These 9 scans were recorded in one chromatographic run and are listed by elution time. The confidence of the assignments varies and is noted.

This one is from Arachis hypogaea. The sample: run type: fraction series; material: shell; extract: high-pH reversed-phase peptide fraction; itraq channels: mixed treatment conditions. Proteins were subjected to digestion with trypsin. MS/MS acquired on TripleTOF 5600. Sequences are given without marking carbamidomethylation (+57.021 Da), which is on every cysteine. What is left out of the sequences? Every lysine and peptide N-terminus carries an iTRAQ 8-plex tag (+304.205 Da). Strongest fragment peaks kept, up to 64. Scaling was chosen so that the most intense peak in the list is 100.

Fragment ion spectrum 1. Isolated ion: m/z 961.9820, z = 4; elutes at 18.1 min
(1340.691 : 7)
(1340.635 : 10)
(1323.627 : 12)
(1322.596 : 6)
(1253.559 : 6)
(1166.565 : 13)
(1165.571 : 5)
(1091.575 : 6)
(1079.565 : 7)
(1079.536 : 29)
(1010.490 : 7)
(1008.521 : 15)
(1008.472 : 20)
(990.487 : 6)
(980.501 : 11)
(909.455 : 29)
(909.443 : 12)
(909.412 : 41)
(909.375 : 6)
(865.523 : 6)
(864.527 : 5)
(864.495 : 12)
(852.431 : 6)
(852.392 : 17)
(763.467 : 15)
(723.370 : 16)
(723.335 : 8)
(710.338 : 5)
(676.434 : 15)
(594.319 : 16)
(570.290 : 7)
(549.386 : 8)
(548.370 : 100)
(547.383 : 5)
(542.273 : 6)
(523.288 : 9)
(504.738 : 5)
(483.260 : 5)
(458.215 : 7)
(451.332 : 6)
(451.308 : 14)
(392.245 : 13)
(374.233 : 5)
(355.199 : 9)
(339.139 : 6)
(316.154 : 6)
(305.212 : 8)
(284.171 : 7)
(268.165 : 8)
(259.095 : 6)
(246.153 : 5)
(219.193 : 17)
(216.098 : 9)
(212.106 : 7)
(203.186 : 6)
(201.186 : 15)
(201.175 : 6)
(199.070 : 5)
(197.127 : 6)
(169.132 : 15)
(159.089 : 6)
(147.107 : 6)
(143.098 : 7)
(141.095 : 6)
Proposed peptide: SMAEEGVASSSPVASQSSQGAN[+0.9840]GLSEVQTSGAPK [possible, 60%] or SMAEEGVASSSPVASQSSQGANGLSEVQTSGAPK isolated at M+1 [unlikely, 20%]
Either deamidation, or the instrument picked a heavier isotope.
Assigned peaks, taking the likeliest candidate: 169.132 (internal-PV-CO) | 197.127 (internal-PV) | 216.098 (internal-SQ) | 259.095 (internal-EE) | 268.165 (internal-PVA) | 305.212 (cleaved tag) | 355.199 (internal-SPVA) | 392.245 (b1) | 483.260 (internal-PVASQ) | 523.288 (b2) | 548.370 (y2) | 570.290 (internal-PVASQS) | 594.319 (b3) | 676.434 (y4) | 723.370 (b4) | 763.467 (y5) | 852.392 (b5) | 852.431 (y15-NH3++) | 864.495 (y6) | 909.443 (b6) | 990.487 (b7-H2O) | 1079.536 (b8) | 1166.565 (b9) | 1322.596 (b11-H2O) | 1340.635 (b11)

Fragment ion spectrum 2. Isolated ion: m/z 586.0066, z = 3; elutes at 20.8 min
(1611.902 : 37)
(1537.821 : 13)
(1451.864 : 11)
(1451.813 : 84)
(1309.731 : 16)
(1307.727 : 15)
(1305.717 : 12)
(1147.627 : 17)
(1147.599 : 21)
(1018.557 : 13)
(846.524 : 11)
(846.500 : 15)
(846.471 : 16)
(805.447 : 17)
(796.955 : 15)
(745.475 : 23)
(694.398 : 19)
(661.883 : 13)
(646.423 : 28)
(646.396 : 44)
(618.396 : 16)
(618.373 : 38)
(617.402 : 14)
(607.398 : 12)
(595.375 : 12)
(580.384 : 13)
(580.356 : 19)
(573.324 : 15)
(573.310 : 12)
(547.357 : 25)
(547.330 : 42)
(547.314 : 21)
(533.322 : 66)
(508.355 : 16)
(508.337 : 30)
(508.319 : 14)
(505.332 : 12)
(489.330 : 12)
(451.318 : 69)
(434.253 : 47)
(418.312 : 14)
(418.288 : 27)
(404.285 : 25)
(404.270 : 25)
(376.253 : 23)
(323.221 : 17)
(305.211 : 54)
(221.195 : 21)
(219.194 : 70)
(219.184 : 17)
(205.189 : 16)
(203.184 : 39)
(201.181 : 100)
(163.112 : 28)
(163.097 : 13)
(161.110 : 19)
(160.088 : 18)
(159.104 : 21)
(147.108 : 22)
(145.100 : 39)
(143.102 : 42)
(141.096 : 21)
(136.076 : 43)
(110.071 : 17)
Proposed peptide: VELVASDEVGK isolated at M+2 [confident, 99%]
Residues the ladder does not order: A5-D7
Assigned peaks: 305.211 (cleaved tag) | 404.285 (b1) | 451.318 (y1) | 505.332 (a2) | 508.337 (y2) | 533.322 (b2) | 607.398 (y3) | 646.396 (b3) | 745.475 (b4) | 1018.557 (b7) | 1147.627 (b8)

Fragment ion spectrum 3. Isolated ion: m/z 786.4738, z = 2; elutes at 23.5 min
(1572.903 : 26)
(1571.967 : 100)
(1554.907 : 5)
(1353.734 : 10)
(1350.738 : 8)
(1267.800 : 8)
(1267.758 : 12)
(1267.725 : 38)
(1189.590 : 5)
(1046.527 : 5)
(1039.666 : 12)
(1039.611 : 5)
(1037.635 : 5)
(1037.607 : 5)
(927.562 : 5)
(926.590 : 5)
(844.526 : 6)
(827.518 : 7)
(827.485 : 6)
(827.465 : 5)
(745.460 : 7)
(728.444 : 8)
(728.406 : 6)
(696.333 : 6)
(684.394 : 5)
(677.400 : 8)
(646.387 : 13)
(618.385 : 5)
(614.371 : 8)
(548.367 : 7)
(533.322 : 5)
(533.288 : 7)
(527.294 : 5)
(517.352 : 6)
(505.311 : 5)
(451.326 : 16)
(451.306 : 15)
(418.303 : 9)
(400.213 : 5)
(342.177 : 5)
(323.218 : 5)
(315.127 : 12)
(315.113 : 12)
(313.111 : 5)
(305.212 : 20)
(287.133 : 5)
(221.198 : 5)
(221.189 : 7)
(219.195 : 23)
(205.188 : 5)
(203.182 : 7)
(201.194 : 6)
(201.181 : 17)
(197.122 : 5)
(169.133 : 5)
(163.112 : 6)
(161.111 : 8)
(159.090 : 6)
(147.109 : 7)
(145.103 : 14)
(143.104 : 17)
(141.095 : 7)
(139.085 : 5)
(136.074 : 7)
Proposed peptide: PMIVVNYK [probable, 85%]
Residues the ladder does not order: P1-M2
Assigned peaks: 136.074 (immonium Y) | 305.212 (cleaved tag) | 451.326 (y1) | 505.311 (a2) | 614.371 (y2) | 618.385 (a3) | 646.387 (b3) | 745.460 (b4) | 827.485 (y4) | 844.526 (b5) | 1039.666 (y6)

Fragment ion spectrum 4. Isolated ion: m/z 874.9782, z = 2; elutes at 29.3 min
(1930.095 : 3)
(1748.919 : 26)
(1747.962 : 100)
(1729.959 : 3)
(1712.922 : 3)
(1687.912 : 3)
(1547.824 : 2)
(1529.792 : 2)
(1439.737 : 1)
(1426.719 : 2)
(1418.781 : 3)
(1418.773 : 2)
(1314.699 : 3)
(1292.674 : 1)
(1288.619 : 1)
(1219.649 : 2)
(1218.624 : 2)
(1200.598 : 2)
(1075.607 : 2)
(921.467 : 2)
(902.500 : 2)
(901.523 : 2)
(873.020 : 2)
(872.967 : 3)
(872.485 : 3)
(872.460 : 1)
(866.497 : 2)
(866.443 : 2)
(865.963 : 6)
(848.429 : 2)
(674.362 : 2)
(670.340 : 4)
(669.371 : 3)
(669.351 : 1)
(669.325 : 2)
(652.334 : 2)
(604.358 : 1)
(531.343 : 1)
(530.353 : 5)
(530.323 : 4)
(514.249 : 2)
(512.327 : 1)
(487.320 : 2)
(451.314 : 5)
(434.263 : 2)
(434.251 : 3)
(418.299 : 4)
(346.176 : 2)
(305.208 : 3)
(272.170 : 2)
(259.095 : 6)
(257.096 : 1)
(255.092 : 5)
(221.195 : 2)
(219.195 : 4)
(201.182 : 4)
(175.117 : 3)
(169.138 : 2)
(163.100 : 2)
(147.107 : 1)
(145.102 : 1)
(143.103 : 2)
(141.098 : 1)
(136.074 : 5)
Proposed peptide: EGLEDRVDEILR isolated at M+1 [possible, 60%]
Assigned peaks: 175.117 (y1) | 434.251 (b1) | 530.323 (y4) | 604.358 (b3) | 848.429 (b5) | 865.963 (precursor-NH3++) | 1200.598 (b8-H2O) | 1218.624 (b8) | 1314.699 (y11)

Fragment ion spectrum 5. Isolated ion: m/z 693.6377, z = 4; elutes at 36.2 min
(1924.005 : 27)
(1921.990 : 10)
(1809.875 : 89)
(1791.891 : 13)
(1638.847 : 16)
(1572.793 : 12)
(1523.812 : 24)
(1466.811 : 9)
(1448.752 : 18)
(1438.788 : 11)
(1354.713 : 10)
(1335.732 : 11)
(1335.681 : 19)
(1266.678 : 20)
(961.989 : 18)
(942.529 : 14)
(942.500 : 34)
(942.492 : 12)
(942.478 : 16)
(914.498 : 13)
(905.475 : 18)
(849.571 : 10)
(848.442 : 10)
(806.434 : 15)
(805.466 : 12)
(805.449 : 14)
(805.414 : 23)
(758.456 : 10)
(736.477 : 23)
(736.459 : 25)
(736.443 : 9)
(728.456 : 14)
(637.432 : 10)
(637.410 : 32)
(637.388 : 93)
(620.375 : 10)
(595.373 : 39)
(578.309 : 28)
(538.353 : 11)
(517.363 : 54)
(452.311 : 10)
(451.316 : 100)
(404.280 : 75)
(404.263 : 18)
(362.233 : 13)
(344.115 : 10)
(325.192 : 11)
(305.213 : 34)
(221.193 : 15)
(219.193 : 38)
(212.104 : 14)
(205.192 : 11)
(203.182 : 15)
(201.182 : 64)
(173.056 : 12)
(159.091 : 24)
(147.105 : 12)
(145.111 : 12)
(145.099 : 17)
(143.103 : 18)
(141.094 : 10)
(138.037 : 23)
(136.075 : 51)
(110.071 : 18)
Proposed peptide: GTDLNHPLNSLGN[+0.9840]GNILVWK [probable, 90%]
Residues the ladder does not order: T2-D3, L4-N5, P7-N9, S10-L11
Assigned peaks: 110.071 (immonium H) | 159.091 (immonium W) | 305.213 (cleaved tag) | 362.233 (b1) | 451.316 (y1) | 578.309 (b3) | 620.375 (y2-NH3) | 637.388 (y2) | 736.459 (y3) | 805.449 (b5) | 848.442 (b14++) | 914.498 (a6) | 942.492 (b6) | 961.989 (b16++) | 1266.678 (b9) | 1335.681 (b10-H2O) | 1438.788 (a11) | 1448.752 (b11-H2O) | 1466.811 (b11) | 1523.812 (b12) | 1638.847 (b13) | 1791.891 (b15-H2O) | 1809.875 (b15)

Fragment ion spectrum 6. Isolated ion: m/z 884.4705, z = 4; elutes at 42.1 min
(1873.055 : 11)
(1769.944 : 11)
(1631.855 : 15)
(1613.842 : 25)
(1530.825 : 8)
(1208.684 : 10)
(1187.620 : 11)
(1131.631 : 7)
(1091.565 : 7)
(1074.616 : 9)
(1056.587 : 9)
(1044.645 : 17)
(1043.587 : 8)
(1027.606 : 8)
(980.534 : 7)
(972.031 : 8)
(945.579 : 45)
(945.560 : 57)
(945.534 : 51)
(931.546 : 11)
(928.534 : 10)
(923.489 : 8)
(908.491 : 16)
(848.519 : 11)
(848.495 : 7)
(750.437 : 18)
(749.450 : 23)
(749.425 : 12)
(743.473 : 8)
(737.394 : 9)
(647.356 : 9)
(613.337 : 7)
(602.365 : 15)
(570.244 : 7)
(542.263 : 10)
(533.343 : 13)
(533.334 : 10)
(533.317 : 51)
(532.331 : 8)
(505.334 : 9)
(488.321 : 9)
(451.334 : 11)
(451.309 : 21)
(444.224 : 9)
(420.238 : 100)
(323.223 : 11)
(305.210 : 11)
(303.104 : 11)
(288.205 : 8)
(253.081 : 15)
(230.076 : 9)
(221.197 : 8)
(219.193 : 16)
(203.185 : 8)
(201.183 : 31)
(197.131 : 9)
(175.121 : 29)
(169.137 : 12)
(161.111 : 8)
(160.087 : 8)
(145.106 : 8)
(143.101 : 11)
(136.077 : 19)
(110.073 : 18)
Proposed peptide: DIPLSTIYHEGTLQSVSSNNQPVFNTVLR isolated at M+1 [likely, 70%] or DIPLSTIYHEGTLQSVSSNN[+0.9840]QPVFNTVLR [unlikely, 10%] or DIPLSTIYHEGTLQSVSSN[+0.9840]NQPVFNTVLR [unlikely, 10%] or DIPLSTIYHEGTLQSVSSNNQ[+0.9840]PVFNTVLR [unlikely, 5%]
Either deamidation, or the instrument picked a heavier isotope.
Assigned peaks, taking the likeliest candidate: 110.073 (immonium H) | 136.077 (immonium Y) | 175.121 (y1) | 197.131 (internal-PV) | 288.205 (y2) | 420.238 (b1) | 488.321 (y4) | 505.334 (a2) | 533.317 (b2) | 602.365 (y5) | 737.394 (b10++) | 743.473 (b4) | 749.425 (y6) | 848.495 (y7) | 928.534 (y8-NH3) | 931.546 (b6) | 945.560 (y8) | 972.031 (b15-NH3++) | 980.534 (b15++) | 1044.645 (b7) | 1056.587 (y9-NH3) | 1530.825 (b11) | 1613.842 (b12-H2O) | 1631.855 (b12)

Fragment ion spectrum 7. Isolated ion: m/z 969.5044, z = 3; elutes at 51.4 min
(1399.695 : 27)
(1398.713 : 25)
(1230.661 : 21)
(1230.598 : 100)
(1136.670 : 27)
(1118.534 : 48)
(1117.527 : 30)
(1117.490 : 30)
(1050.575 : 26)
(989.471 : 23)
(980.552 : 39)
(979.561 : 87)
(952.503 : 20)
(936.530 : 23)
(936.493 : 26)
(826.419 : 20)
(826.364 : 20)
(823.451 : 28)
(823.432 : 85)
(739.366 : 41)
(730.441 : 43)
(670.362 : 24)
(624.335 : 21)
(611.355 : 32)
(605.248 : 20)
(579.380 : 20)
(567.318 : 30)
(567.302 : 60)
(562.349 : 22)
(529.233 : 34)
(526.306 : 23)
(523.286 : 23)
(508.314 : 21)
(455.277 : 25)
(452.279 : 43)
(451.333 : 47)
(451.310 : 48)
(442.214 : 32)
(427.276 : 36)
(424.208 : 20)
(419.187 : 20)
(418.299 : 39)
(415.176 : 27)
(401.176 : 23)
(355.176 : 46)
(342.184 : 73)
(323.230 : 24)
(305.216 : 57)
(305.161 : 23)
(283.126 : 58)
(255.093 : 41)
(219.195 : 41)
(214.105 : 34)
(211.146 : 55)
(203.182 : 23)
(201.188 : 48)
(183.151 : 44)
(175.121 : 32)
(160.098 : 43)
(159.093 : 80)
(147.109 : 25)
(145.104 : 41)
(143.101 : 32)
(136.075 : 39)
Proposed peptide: FN[+0.9840]GN[+0.9840]SYQLPAWSVSILPDCK [confident, 98%]
Residues the ladder does not order: S5-Y6, P9-A10, W11-I15, P17-D18
Assigned peaks: 136.075 (immonium Y) | 159.093 (immonium W) | 305.216 (cleaved tag) | 355.176 (y3-NH3++) | 442.214 (internal-PAWS) | 451.310 (y1) | 452.279 (b1) | 567.302 (b2) | 611.355 (y2) | 624.335 (b3) | 739.366 (b4) | 823.432 (y4) | 936.530 (y5) | 989.471 (b6) | 1117.527 (b7) | 1230.598 (b8) | 1398.713 (b10)

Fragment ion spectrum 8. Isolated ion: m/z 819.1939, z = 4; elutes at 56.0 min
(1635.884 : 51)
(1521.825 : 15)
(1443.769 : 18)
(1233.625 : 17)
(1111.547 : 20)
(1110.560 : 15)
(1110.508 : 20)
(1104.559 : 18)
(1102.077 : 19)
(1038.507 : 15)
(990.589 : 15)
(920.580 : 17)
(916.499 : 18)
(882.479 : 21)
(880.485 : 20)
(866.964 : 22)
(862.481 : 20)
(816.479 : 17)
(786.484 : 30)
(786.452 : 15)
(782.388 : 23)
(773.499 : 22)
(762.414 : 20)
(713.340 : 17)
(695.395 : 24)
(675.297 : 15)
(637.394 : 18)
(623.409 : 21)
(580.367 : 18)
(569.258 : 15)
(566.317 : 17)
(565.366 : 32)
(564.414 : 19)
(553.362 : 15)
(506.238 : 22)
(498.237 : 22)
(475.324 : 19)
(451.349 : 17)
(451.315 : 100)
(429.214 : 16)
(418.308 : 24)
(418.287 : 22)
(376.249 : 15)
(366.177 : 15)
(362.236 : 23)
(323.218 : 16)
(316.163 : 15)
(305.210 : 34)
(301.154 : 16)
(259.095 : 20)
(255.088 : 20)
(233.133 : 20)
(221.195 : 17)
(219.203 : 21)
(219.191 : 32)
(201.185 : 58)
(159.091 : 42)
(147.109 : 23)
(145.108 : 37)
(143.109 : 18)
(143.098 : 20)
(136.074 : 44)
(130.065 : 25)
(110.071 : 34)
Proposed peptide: GPLENLLDHLDNPVANNAWVYATK isolated at M+1 [unlikely, 20%] or GPLENLLDHLDNPVANN[+0.9840]AWVYATK [unlikely, 15%] or GPLENLLDHLDNPVAN[+0.9840]NAWVYATK [unlikely, 15%]
Either deamidation, or the instrument picked a heavier isotope.
Assigned peaks, taking the likeliest candidate: 110.071 (immonium H) | 136.074 (immonium Y) | 159.091 (immonium W) | 362.236 (b1) | 366.177 (internal-LDH) | 451.315 (y1) | 623.409 (y3) | 695.395 (b10-NH3++) | 762.414 (y11-NH3++) | 786.452 (y4) | 866.964 (b13++) | 916.499 (b14++) | 1521.825 (b11) | 1635.884 (b12)

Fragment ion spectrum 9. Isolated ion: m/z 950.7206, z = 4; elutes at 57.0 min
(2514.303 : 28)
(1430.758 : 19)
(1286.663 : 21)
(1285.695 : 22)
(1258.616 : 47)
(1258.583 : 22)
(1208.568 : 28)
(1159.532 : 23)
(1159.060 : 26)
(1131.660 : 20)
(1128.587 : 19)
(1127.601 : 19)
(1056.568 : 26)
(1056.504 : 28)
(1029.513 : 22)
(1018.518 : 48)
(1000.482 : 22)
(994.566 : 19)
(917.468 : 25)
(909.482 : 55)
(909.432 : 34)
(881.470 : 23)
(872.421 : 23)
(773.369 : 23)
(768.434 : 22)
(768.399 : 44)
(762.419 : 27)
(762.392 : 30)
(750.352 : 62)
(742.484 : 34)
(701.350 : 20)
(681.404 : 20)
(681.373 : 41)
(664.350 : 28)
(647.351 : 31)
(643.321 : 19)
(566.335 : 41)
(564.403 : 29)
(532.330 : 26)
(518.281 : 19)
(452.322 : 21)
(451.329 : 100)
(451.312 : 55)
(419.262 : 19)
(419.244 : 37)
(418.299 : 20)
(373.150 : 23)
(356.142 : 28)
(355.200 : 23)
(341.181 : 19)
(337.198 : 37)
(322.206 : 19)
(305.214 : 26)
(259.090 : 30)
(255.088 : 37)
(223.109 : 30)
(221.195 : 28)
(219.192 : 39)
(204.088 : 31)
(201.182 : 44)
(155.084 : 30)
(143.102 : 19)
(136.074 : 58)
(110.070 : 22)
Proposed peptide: NIDN[+0.9840]FFAENEMLAFSMHVVPGISYSN[+0.9840]DK [likely, 80%]
Assigned peaks: 110.070 (immonium H) | 136.074 (immonium Y) | 305.214 (cleaved tag) | 419.262 (b1) | 451.312 (y1) | 532.330 (b2) | 566.335 (y2) | 643.321 (y9++) | 664.350 (y3-NH3) | 681.373 (y3) | 762.392 (b4) | 768.399 (y4) | 1000.482 (y6-H2O) | 1018.518 (y6) | 1208.568 (b18++)